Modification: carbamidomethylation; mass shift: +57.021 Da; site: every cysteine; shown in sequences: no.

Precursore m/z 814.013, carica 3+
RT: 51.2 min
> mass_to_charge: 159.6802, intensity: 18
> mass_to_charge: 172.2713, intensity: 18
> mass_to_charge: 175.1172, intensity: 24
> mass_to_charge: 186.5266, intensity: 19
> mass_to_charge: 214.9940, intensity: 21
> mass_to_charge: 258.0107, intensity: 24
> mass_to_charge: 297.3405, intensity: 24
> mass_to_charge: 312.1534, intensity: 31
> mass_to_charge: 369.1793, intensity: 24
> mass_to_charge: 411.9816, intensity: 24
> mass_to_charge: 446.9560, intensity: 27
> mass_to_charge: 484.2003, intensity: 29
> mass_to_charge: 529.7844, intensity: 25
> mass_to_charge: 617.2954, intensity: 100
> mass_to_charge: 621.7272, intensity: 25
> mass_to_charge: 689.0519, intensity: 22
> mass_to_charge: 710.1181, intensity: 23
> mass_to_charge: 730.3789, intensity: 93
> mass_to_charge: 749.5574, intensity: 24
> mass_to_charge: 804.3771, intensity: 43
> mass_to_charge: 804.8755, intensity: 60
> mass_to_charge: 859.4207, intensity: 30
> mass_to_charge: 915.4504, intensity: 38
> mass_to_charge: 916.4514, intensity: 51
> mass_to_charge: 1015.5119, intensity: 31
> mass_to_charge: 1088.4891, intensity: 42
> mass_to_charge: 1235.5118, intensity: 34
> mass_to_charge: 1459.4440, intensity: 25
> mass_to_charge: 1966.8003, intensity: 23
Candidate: ETVGDLEAM[+15.9949]NEM[+15.9949]NDELQENAR
Confidence: very likely
Other possibilities: nothing close
Elemental formula: C95H154N28O43S2; Theoretical neutral mass: 2439.0166 Da; Explained intensity: 39%; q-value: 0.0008; From protein: Dynactin subunit 1 (DCTN1, Q14203); Species: Homo sapiens; Stretches of unproven order: E1-E11, N13-D14, Q17-A20
Peak assignments:
> mass_to_charge: 159.6802, intensity: 18, label: unknown
> mass_to_charge: 172.2713, intensity: 18, label: unknown
> mass_to_charge: 175.1172, intensity: 24, label: y1
> mass_to_charge: 186.5266, intensity: 19, label: unknown
> mass_to_charge: 214.9940, intensity: 21, label: unknown
> mass_to_charge: 258.0107, intensity: 24, label: unknown
> mass_to_charge: 297.3405, intensity: 24, label: unknown
> mass_to_charge: 312.1534, intensity: 31, label: b3-H2O
> mass_to_charge: 369.1793, intensity: 24, label: unknown
> mass_to_charge: 411.9816, intensity: 24, label: unknown
> mass_to_charge: 446.9560, intensity: 27, label: unknown
> mass_to_charge: 484.2003, intensity: 29, label: b5-H2O
> mass_to_charge: 529.7844, intensity: 25, label: unknown
> mass_to_charge: 617.2954, intensity: 100, label: y5
> mass_to_charge: 621.7272, intensity: 25, label: unknown
> mass_to_charge: 689.0519, intensity: 22, label: unknown
> mass_to_charge: 710.1181, intensity: 23, label: unknown
> mass_to_charge: 730.3789, intensity: 93, label: y6
> mass_to_charge: 749.5574, intensity: 24, label: unknown
> mass_to_charge: 804.3771, intensity: 43, label: unknown
> mass_to_charge: 804.8755, intensity: 60, label: unknown
> mass_to_charge: 859.4207, intensity: 30, label: y7
> mass_to_charge: 915.4504, intensity: 38, label: unknown
> mass_to_charge: 916.4514, intensity: 51, label: unknown
> mass_to_charge: 1015.5119, intensity: 31, label: unknown
> mass_to_charge: 1088.4891, intensity: 42, label: y9
> mass_to_charge: 1235.5118, intensity: 34, label: y10
> mass_to_charge: 1459.4440, intensity: 25, label: unknown
> mass_to_charge: 1966.8003, intensity: 23, label: unknown

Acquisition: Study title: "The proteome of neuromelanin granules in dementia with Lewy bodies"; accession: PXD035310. Source organism: Homo sapiens. Digested with trypsin. The spectra come from Orbitrap Fusion Lumos, and fragmentation was by HCD.